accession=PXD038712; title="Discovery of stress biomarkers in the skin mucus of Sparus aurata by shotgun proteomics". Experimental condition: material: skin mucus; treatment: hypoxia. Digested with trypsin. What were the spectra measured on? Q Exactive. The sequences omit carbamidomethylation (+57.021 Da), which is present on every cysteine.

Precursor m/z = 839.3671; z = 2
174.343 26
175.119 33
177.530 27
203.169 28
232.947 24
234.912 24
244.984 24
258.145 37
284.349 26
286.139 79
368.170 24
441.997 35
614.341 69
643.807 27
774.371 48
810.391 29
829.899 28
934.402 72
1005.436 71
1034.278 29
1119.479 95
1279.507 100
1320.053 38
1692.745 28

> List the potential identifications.
1) DGILCNACCPGWVR 0.99

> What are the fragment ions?
175.119 = y1 | 614.341 = y5 | 774.371 = y6 | 934.402 = y7 | 1005.436 = y8 | 1119.479 = y9 | 1279.507 = y10 | 286.139 = b3 | 258.145 = a3